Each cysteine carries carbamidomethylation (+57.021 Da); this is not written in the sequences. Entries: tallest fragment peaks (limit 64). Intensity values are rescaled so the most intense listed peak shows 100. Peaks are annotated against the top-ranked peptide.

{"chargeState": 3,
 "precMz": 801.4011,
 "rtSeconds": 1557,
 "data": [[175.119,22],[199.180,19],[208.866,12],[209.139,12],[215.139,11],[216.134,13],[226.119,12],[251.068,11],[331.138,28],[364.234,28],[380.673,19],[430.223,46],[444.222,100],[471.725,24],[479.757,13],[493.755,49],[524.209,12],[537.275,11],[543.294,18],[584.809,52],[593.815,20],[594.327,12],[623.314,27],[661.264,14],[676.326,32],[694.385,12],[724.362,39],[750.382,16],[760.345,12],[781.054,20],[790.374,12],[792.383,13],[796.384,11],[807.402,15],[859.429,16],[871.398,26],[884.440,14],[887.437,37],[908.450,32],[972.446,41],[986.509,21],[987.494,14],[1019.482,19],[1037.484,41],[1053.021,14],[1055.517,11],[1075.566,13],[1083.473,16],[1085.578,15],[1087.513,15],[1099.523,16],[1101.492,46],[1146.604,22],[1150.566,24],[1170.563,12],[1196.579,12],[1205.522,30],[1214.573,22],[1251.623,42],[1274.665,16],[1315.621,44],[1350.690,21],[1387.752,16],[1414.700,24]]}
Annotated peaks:
175.119: y1 +R
661.264: y4 +YCY
331.138: y4++
887.437: y6 +LL
444.222: y6++
987.494: y16++
1099.523: y18-H2O++
Ranking:
1. VSELIM(+15.99)QMGSIVNPLLYCYR - 25%
2. VSELIMQM(+15.99)GSIVNPLLYCYR - 15%
3. M(+15.99)SPICEEMDVLGLLPRSPSVR - 5%
Neutral mass: 2401.181 Da

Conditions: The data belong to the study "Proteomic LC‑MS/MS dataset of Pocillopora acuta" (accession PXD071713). The sample was taken from Pocillopora acuta. Experimental condition: material: whole larvae (pool of 10); time: planula larva. The digestion used trypsin. Which instrument and fragmentation? Q Exactive HF and HCD.